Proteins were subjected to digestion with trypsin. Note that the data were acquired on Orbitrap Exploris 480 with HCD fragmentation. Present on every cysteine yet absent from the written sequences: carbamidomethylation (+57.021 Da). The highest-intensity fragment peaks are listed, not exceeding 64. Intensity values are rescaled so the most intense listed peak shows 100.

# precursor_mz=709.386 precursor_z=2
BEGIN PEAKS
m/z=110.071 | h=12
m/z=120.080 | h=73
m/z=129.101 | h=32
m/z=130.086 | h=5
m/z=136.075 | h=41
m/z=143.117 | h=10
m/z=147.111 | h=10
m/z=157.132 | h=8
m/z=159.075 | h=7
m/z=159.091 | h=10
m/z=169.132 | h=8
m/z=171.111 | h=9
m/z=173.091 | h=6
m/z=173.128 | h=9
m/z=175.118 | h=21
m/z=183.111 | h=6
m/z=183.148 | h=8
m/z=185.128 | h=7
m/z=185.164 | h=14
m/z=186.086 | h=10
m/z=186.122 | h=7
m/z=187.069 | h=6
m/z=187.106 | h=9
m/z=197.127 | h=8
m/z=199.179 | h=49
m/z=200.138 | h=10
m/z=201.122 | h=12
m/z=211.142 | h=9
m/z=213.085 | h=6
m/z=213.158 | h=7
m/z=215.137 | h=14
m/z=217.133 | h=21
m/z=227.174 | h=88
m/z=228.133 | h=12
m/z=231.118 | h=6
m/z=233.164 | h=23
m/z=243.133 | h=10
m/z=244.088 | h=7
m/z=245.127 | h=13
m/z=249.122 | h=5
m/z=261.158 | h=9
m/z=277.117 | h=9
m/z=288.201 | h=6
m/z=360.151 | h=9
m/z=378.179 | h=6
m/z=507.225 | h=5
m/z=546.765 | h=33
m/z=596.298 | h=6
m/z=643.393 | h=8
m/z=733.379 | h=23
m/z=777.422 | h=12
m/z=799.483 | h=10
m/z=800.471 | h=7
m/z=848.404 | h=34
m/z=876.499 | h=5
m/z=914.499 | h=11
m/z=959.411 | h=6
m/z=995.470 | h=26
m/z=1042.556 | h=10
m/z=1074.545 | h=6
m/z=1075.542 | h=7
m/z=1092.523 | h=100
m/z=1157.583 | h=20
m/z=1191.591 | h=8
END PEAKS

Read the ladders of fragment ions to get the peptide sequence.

In neutral form, the 2+ precursor at m/z 709.386 has a mass of 1416.757 Da.

Here is the y series, read from the C-terminus and starting from water plus a proton (19.018):
y1 175.118: +156.100 = R
y2 288.201: +113.083 = L/I
y? 733.379: +445.178 = a gap (residues unknown)
y? 848.404: +115.025 = D
y? 995.470: +147.066 = F
y? 1092.523: +97.053 = P
y? 1191.591: +99.068 = V
From the last y ion to the whole peptide (MH+): 226.17 = perhaps L/I + L/I

Sequence with mass gaps: (226.17 Da)VPFD(445.178 Da)LR. Read L as L or I.

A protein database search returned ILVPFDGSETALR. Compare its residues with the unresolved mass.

- IL: calculated 226.168, observed 226.17
- GSETA: calculated 445.181, observed 445.178
Calculated mass 1416.761 Da; observed 1416.757 Da.

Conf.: 99%
Identified fragments: 120.080 Imm-F, 157.132 internal AL-CO, 169.132 internal VP-CO, 173.091 internal TA, 175.118 y1, 185.128 internal AL, 185.164 internal LV-CO, 197.127 internal VP, 199.179 a2, 213.158 internal LV, 217.133 internal PF-CO, 227.174 b2, 245.127 internal PF, 288.201 y2, 360.151 internal PFD, 546.765 y10^2, 596.298 y11^2, 733.379 y7, 848.404 y8, 995.470 y9, 1092.523 y10, 1191.591 y11